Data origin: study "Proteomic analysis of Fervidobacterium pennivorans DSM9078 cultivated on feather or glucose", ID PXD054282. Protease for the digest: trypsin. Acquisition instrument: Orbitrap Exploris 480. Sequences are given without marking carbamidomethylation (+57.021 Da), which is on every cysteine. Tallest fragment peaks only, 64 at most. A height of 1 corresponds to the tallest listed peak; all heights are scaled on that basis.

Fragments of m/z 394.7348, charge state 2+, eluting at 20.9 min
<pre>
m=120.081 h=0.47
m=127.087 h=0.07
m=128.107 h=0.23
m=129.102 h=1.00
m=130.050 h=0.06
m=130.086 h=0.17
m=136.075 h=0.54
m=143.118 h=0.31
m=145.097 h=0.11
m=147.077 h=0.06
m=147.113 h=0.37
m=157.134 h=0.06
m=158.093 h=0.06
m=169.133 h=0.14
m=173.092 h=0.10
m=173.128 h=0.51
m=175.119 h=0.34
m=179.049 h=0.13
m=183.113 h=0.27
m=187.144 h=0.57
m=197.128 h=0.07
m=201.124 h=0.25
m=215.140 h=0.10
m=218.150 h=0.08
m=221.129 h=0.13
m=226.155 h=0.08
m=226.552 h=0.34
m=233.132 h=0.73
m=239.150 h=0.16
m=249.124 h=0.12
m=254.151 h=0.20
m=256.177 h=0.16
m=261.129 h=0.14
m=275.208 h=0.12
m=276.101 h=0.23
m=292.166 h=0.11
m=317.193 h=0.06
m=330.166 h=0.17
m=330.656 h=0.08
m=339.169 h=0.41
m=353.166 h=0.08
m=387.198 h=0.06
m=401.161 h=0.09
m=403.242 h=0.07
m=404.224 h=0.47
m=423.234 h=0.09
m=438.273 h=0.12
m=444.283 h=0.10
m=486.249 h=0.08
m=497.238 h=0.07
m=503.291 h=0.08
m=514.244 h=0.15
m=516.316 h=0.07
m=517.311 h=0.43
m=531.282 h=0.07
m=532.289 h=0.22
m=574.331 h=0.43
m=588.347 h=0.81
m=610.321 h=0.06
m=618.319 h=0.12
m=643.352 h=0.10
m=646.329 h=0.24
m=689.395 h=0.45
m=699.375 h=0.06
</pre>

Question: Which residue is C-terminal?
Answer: The residue is arginine (R).

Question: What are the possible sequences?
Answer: VTALSAAR
Posterior probability: 99%
Other possibilities: none

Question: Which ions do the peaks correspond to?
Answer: 158.093: y1-NH3, 173.128: a2, 175.119: y1, 183.113: b2-H2O, 201.124: b2, 254.151: b3-H2O, 317.193: y3, 387.198: y4-NH3, 404.224: y4, 517.311: y5, 588.347: y6, 689.395: y7

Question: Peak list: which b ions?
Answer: b2.